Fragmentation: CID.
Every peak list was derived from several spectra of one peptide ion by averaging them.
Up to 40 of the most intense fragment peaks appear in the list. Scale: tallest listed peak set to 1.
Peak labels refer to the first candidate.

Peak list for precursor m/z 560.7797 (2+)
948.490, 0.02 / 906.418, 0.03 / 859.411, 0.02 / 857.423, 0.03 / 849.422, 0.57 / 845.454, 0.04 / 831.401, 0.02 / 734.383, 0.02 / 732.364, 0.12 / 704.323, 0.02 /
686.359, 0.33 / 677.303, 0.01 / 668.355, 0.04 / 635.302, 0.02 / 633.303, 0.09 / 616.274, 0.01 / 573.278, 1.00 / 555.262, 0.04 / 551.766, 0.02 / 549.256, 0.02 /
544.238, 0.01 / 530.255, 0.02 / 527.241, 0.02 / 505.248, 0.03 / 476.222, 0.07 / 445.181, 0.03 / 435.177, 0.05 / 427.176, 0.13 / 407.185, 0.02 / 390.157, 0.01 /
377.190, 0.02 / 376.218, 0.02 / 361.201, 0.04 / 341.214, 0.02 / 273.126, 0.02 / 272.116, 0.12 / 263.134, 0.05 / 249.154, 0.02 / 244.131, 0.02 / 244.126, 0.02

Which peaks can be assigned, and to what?
244.126 (y2-H2O+), 244.131 (a3+), 263.134 (VY internal), 272.116 (b3+), 361.201 (y3+), 376.218 (VYI internal), 407.185 (a4+), 427.176 (PDVD internal), 435.177 (b4+), 476.222 (y4+), 530.255 (b5-H2O+), 551.766 (prec-H2O++), 555.262 (y5-H2O+), 573.278 (y5+), 668.355 (y6-H2O+), 686.359 (y6+), 831.401 (y7-H2O+), 849.422 (y7+), 859.411 (b8+), 948.490 (y8+)

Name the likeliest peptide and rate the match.
#1 DGVYIPDVDK (confidence 0.99)